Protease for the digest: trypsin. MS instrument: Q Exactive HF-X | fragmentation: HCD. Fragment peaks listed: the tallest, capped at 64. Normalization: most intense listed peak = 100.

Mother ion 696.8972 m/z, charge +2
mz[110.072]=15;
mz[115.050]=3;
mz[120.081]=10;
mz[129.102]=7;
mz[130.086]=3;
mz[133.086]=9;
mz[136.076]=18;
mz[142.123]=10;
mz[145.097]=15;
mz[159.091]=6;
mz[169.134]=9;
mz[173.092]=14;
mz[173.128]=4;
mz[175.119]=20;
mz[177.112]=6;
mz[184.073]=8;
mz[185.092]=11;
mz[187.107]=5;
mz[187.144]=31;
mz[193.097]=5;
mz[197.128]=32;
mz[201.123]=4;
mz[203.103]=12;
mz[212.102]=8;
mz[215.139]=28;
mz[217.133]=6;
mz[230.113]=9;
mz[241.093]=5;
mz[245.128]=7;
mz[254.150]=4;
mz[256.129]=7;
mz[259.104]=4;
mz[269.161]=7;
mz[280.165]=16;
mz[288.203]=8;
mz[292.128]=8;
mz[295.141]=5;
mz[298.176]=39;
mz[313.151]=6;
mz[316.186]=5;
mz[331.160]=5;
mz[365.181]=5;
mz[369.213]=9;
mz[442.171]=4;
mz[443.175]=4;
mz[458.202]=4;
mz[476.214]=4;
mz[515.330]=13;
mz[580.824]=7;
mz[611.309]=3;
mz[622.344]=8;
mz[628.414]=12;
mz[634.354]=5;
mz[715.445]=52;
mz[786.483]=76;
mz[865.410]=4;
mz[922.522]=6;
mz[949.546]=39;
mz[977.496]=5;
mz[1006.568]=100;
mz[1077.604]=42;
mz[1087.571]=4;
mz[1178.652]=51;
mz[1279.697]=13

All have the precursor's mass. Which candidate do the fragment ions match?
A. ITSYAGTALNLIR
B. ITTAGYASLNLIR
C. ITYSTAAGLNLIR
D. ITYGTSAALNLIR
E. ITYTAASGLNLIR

It is B, ITTAGYASLNLIR. Number of matched b and y ions: 7 for A, 13 for B, 7 for C, 7 for D and 7 for E.

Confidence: 99%
Matched peaks:
ion	m/z
Y immonium	136.076
int(TA-28)	145.097
int(TA)	173.092
int(SL-28)	173.128
y1	175.119
int(TT-18)	185.092
a2	187.144
b2-18	197.128
int(SL)	201.123
int(TT)	203.103
int(TAG-18)	212.102
b2	215.139
int(TAG)	230.113
y2	288.203
int(AGY)	292.128
b3-18	298.176
b3	316.186
int(TTAG)	331.160
b4-18	369.213
y4	515.330
y11-18^2	580.824
y5	628.414
y6	715.445
y7	786.483
y8	949.546
y9	1006.568
y10	1077.604
b11-18	1087.571
y11	1178.652
y12	1279.697